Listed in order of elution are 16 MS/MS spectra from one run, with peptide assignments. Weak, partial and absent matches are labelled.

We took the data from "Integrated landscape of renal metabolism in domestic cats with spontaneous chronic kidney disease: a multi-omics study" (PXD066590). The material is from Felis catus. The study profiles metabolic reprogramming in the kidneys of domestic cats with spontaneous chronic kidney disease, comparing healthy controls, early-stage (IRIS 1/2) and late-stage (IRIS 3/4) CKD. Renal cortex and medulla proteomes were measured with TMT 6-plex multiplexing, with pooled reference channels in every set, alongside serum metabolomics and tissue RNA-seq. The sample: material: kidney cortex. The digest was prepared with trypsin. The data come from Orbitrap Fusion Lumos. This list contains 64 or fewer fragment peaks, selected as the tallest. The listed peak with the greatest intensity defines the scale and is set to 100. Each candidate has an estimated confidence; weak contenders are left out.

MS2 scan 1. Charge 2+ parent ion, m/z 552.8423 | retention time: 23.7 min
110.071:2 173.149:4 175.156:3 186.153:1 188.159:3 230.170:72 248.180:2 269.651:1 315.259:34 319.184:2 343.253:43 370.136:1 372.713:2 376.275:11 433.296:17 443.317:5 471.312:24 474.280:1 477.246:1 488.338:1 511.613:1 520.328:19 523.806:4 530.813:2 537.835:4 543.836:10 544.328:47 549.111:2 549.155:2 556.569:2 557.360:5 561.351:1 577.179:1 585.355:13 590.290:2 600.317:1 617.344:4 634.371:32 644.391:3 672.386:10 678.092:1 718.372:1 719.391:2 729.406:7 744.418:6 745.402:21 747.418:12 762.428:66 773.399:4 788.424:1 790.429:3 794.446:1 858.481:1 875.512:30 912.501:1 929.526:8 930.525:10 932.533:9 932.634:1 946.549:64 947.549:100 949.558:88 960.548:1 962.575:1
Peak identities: none
Proposed sequence: no reliable match

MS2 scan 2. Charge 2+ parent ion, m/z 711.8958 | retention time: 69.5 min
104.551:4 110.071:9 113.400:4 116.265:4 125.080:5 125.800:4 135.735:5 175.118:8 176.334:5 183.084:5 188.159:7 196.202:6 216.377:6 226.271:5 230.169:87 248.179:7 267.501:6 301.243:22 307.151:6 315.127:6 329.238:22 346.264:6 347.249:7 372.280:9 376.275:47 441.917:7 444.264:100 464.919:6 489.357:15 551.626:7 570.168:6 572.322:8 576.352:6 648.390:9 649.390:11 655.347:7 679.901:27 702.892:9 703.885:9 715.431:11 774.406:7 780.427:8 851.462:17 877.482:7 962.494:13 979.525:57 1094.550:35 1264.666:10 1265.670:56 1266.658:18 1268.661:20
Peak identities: b2 at 444.26, cleaved tag at 230.17, y6 at 979.53, y1 at 376.28, y7 at 1094.55, b1 at 329.24, a1 at 301.24, y5 at 851.46, y2 at 489.36, y6-NH3 at 962.49, y3 at 649.39, prec-H2O(2+) at 702.89, b3 at 572.32, y4 at 780.43, b5 at 774.41, int N(deam)QA at 315.13
Proposed sequence: (tmt)-VN(deam)QAMC(cam)LK(tmt)
Assignment confidence: secure, 99%
Alternative assignments: none found
Modifications: a TMT 6/10/11-plex tag on the N-terminus, deamidation on N2, carbamidomethylation on C6 and a TMT 6/10/11-plex tag on K8 | Species: Felis catus

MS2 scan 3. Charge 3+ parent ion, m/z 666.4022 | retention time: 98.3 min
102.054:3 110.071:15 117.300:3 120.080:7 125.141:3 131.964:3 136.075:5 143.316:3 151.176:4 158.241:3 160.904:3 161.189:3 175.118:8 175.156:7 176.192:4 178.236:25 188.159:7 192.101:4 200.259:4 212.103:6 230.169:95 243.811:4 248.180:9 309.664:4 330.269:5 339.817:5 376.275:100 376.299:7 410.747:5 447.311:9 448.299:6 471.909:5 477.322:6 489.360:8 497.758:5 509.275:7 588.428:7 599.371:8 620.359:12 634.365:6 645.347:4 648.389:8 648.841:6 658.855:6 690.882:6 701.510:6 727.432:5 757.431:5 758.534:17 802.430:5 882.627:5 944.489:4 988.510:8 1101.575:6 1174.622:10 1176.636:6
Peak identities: y1 at 376.28, cleaved tag at 230.17, y5 at 758.53, immonium H at 110.07, b3 at 599.37, b6 at 988.51, y2 at 489.36, y3 at 588.43, y6(2+) at 448.30, y4 at 701.51, b4 at 727.43
Proposed sequence: (tmt)-QQLQC(cam)TIHGLVLK(tmt) isolated at M+1
Assignment confidence: probable, 90%
Alternative assignments: none found
Modifications: a TMT 6/10/11-plex tag on the N-terminus, carbamidomethylation on C5 and a TMT 6/10/11-plex tag on K13 | Species: Felis catus

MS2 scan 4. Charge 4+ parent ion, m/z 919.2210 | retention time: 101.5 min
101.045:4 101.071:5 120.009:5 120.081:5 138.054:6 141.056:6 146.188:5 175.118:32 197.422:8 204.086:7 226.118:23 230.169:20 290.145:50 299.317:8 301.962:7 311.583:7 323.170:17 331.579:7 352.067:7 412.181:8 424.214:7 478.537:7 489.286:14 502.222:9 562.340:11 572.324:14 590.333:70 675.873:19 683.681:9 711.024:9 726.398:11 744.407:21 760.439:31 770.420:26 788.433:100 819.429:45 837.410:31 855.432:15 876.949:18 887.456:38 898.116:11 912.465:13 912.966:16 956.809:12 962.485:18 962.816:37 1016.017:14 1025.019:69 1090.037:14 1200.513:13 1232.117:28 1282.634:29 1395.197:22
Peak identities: b6 at 788.43, b4 at 590.33, y19(2+) at 1025.02, y2 at 290.15, y15(2+) at 819.43, y28(3+) isotope at 962.82, y1 at 175.12, a6 at 760.44, b6-H2O at 770.42, int PQ at 226.12, cleaved tag at 230.17, y12(2+) at 675.87, y28(3+) at 962.49, y16(2+) at 876.95, int PPQ at 323.17, y17(2+) isotope at 912.97, b3 at 489.29, b4-H2O at 572.32, y19-H2O(2+) at 1016.02, y17(2+) at 912.47, y13(2+) at 726.40, a4 at 562.34, y19(3+) at 683.68, y4 at 502.22, int PQAN(deam) at 412.18, immonium Q at 101.07
Proposed sequence: (tmt)-TASTPTPPQTGGGLEPQAN(deam)GETPQVAVVVRPDDR isolated at M+1
Assignment confidence: probable, 90%
Alternative assignments: none found
Modifications: a TMT 6/10/11-plex tag on the N-terminus and deamidation on N19

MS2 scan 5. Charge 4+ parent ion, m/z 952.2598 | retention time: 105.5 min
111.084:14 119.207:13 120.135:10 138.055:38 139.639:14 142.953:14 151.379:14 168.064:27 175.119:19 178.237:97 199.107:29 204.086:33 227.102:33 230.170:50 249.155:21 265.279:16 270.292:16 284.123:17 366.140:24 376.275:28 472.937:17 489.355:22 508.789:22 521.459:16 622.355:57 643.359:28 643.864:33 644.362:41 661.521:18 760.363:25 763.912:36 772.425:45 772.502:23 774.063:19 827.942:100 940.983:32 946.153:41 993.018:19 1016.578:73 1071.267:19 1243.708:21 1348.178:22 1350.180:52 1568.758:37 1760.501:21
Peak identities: b12(2+) at 827.94, y7 at 1016.58, b8(2+) at 622.36, cleaved tag at 230.17, b11(2+) at 763.91, b14(2+) at 940.98, y1 at 376.28, b3 at 772.50, y2 at 489.36, y7(2+) at 508.79, b8 at 1243.71, int PEG at 284.12
Proposed sequence: (tmt)-K(tmt)GQPSSAEPEGQPESQPELSGPLPTAEELK(tmt) isolated at M+1
Assignment confidence: probable, 90%
Alternative assignments: none found
Modifications: a TMT 6/10/11-plex tag on the N-terminus, a TMT 6/10/11-plex tag on K1 and a TMT 6/10/11-plex tag on K30 | Species: Felis catus

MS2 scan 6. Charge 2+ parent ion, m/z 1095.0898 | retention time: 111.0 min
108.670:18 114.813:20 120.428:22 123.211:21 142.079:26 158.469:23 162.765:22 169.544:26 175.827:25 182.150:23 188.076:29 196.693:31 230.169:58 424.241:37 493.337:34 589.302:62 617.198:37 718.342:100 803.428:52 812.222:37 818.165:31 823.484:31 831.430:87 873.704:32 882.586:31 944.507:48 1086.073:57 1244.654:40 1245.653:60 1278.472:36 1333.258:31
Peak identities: b4 at 718.34, b5 at 831.43, b3 at 589.30, y9 isotope at 1245.65, cleaved tag at 230.17, prec-NH3(2+) at 1086.07, a5 at 803.43, b6 at 944.51, y9 at 1244.65
Proposed sequence: (tmt)-TEEEIIHTLGNVC(cam)SK(tmt) isolated at M+1
Assignment confidence: favoured, 75%
Alternative assignments: none found

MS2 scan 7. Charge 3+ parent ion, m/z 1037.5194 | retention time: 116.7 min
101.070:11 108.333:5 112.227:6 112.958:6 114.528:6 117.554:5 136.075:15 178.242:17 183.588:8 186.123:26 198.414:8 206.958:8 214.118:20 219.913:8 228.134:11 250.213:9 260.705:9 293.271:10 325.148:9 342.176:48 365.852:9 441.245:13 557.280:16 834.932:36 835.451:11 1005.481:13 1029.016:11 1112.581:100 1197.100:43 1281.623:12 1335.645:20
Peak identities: y10 at 1112.58, b3 at 342.18, y21(2+) at 1197.10, y14(2+) at 834.93, a2 at 186.12, b2 at 214.12, y23(2+) at 1335.65, int DVRW at 557.28, immonium Y at 136.08, b4 at 441.25, immonium Q at 101.07, int VQ at 228.13, b3-NH3 at 325.15
Proposed sequence: NVQVYNPTPNSLDVRWDPAPGPVQQYR
Assignment confidence: uncertain, 60%
Alternative assignments: none found

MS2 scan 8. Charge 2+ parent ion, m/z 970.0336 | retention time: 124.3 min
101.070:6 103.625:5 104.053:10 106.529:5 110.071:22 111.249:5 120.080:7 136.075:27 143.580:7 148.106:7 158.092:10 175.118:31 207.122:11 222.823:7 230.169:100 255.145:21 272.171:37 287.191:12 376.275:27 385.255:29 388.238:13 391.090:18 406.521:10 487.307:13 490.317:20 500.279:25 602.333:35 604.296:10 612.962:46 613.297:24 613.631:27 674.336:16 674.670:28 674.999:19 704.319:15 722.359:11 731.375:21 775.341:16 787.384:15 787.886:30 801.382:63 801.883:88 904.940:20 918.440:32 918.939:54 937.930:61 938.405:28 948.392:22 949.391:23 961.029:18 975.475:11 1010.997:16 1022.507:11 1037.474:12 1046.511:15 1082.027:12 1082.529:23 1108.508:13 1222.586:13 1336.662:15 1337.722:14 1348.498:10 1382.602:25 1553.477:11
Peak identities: cleaved tag at 230.17, b4 at 602.33, y1 at 376.28, b5 at 731.38, y2 at 490.32, b2 at 388.24, b10 at 1222.59, b3 at 487.31, b1 at 287.19, immonium F at 120.08
Proposed sequence: (tmt)-GTVDEFSGAELLNK(tmt) isolated at M+1
Assignment confidence: probable, 90%
Alternative assignments: none found
Modifications: a TMT 6/10/11-plex tag on the N-terminus and a TMT 6/10/11-plex tag on K14 | Species: Felis catus

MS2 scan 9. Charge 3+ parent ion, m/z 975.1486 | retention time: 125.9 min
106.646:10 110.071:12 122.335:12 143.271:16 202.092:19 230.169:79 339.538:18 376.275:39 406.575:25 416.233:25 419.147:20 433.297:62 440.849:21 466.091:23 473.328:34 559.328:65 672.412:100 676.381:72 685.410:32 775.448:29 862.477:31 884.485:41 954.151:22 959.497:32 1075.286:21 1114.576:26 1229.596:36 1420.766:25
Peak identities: b4 at 672.41, cleaved tag at 230.17, y4 at 676.38, b3 at 559.33, y2 at 433.30, b6 at 884.49, y1 at 376.28, b9 at 1229.60, y7-NH3 at 959.50, y6 at 862.48, y5 at 775.45, b8 at 1114.58
Proposed sequence: (tmt)-LESLPDTEDQETMDINSVNEGK(tmt) isolated at M+1
Assignment confidence: probable, 90%
Alternative assignments: none found
Modifications: a TMT 6/10/11-plex tag on the N-terminus and a TMT 6/10/11-plex tag on K22 | Species: Felis catus

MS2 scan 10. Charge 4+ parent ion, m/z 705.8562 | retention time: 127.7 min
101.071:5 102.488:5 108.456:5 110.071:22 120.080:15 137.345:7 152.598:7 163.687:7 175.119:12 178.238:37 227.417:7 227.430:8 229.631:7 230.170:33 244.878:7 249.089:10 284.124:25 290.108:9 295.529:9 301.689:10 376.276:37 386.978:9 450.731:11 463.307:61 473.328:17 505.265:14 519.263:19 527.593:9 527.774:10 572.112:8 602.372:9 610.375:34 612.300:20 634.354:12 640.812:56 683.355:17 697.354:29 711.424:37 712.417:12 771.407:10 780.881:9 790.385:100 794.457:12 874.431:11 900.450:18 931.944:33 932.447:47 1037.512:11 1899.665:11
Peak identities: b11(2+) at 790.39, y2 at 463.31, b8(2+) at 640.81, b14(2+) isotope at 932.45, y4 at 711.42, y1 at 376.28, y3 at 610.38, cleaved tag at 230.17, b14(2+) at 931.94, b9(2+) at 697.35, int ADP at 284.12, immonium H at 110.07, b7(2+) at 612.30, b6(2+) at 519.26, b5 at 900.45, immonium F at 120.08, b3 at 634.35, y5-CH4SO at 794.46, b13(2+) at 874.43, b6 at 1037.51, b5(2+) at 450.73, b4 at 771.41, y7-H2O(2+) at 527.77, int M(ox)T at 249.09
Proposed sequence: (tmt)-FWAHEHWGLADPADVM(ox)TFSK(tmt) isolated at M+1
Assignment confidence: secure, 99%
Alternative assignments: none found
Modifications: a TMT 6/10/11-plex tag on the N-terminus, oxidation on M16 and a TMT 6/10/11-plex tag on K20 | Species: Felis catus

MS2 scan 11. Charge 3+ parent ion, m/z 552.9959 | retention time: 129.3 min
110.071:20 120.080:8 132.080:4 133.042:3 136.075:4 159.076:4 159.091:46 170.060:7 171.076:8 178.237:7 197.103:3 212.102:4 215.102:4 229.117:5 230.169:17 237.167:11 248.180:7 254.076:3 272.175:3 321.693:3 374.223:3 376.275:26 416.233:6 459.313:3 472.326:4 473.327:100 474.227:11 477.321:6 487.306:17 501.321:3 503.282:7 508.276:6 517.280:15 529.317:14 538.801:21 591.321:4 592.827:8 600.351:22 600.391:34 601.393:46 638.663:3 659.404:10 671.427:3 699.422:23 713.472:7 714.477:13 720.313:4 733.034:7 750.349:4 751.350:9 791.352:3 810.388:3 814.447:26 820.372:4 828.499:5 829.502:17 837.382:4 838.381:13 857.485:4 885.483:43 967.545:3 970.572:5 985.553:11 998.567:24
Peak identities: y2 at 473.33, immonium W at 159.09, b7 at 885.48, y1 at 376.28, b6 at 814.45, b8 at 998.57, b5 at 699.42, b4 at 600.35, cleaved tag at 230.17, b3 at 529.32, y2(2+) at 237.17, y3 at 659.40, b2 at 416.23, a8 at 970.57, a7 at 857.49, int VN(deam) at 215.10, a5 at 671.43, y3-NH3(2+) at 321.69, a3 at 501.32
Proposed sequence: (tmt)-GEIAVN(deam)ALWPK(tmt)
Assignment confidence: secure, 99%
Alternative assignments: none found
Modifications: a TMT 6/10/11-plex tag on the N-terminus, deamidation on N6 and a TMT 6/10/11-plex tag on K11 | Species: Felis catus

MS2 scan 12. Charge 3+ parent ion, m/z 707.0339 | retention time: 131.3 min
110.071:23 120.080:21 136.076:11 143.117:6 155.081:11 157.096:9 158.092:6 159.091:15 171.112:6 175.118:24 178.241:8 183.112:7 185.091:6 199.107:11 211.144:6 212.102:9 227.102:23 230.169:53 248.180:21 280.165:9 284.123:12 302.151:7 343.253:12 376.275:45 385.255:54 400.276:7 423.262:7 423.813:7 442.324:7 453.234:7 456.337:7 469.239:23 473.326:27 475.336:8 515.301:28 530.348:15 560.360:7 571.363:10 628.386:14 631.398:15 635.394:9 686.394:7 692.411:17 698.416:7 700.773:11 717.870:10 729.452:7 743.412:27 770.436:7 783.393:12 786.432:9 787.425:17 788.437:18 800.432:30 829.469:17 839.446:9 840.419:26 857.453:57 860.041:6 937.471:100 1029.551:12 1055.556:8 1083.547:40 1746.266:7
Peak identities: y9 at 937.47, b7 at 857.45, y3 at 385.26, cleaved tag at 230.17, b9 at 1083.55, b6 at 800.43, b3 at 515.30, b5 at 743.41, y8 at 840.42, y1 at 175.12, y9(2+) at 469.24, int PE at 227.10, b4 at 628.39, y7 at 783.39, int GPE at 284.12, int PE-CO at 199.11, int GP at 155.08, int GGP at 212.10, b7-H2O at 839.45, a9 at 1055.56, b2 at 400.28, y1-NH3 at 158.09, int PL at 211.14
Proposed sequence: (tmt)-GLDLN(deam)GGPEVPGGPEDPLR
Assignment confidence: secure, 99%
Alternative assignments: none found
Modifications: a TMT 6/10/11-plex tag on the N-terminus and deamidation on N5 | Species: Felis catus

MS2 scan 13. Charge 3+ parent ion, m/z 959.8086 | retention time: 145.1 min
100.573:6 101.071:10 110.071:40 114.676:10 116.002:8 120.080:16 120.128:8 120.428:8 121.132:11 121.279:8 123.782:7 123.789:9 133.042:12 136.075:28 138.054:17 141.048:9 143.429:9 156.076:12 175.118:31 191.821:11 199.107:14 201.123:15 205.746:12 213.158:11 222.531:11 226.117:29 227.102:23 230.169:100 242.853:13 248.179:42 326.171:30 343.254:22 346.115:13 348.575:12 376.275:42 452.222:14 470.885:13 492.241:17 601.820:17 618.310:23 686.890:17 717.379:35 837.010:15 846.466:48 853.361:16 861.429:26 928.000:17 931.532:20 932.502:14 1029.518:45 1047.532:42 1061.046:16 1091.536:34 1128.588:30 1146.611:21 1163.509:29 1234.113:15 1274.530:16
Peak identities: cleaved tag at 230.17, b8-H2O at 1029.52, b8 at 1047.53, b4 at 717.38, y1 at 175.12, int VPE at 326.17, b9-H2O at 1128.59, y10 at 1163.51, b6 at 861.43, b3 at 618.31, b1 at 343.25, b9 at 1146.61, y4 at 492.24, immonium C(cam) at 133.04
Proposed sequence: (tmt)-LDC(cam)VSGVSVPEVLEGNEELESTER isolated at M+1
Assignment confidence: probable, 90%
Alternative assignments: none found
Modifications: a TMT 6/10/11-plex tag on the N-terminus and carbamidomethylation on C3 | Species: Felis catus

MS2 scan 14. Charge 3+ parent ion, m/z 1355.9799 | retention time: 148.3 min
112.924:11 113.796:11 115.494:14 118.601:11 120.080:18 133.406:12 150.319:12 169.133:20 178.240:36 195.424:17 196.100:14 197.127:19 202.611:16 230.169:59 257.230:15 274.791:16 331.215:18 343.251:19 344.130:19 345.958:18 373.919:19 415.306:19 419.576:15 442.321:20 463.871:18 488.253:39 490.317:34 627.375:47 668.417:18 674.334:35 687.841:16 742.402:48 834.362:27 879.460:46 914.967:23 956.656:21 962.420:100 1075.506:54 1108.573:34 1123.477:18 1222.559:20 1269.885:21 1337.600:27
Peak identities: b5 at 962.42, cleaved tag at 230.17, b6 at 1075.51, y4 at 742.40, y3 at 627.38, y5 at 879.46, b2 at 488.25, b3 at 674.33, y2 at 490.32, y7 at 1108.57, b8 at 1337.60, b4 at 834.36, int PV-CO at 169.13, int PV at 197.13, immonium F at 120.08, a1 at 331.22
Proposed sequence: (tmt)-EEWC(cam)QIFDGTDAC(cam)VTPVLTFEEVTQHDHNK(tmt) isolated at M+2
Assignment confidence: probable, 90%
Alternative assignments: none found
Modifications: a TMT 6/10/11-plex tag on the N-terminus, carbamidomethylation on C4, carbamidomethylation on C13 and a TMT 6/10/11-plex tag on K30 | Species: Felis catus

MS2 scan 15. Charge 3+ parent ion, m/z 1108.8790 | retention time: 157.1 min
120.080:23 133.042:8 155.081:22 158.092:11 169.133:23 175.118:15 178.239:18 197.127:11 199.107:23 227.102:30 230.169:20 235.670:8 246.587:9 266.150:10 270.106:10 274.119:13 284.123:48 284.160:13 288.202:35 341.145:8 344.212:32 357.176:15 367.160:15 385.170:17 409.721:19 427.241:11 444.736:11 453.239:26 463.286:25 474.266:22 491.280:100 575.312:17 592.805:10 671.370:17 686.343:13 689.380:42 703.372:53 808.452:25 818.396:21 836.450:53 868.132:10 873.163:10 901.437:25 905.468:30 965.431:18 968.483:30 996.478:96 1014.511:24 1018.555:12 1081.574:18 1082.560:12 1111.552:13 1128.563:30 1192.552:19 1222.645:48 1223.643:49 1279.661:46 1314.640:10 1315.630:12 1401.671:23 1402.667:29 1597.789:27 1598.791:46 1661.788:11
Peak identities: y2 at 288.20, b1 at 344.21, b5 at 905.47, immonium F at 120.08, cleaved tag at 230.17, y1 at 175.12, b16(2+) at 1082.56, y1-NH3 at 158.09, y4(2+) at 266.15
Proposed sequence: (tmt)-NLDWFPRMRAM(ox)SLVSNEGEGEQNEIR isolated at M+1
Assignment confidence: outside chance, 35%
Alternative assignments: (tmt)-NLDWFPRM(ox)RAMSLVSNEGEGEQNEIR isolated at M+1 [outside chance, 25%]
The site of the modification is ambiguous.

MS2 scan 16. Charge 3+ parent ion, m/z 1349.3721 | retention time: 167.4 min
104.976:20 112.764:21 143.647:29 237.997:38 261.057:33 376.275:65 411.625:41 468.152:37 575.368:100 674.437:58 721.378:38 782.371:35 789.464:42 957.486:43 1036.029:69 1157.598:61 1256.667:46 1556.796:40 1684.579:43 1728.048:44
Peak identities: y4 at 575.37, y1 at 376.28, b9 at 1157.60, y5 at 674.44, b10 at 1256.67, b7 at 957.49, y6 at 789.46
Proposed sequence: (tmt)-YFVSSGSVTVNADSSVQLLAEEAVTLDMLDVGAAK(tmt) isolated at M+1
Assignment confidence: uncertain, 60%
Alternative assignments: none found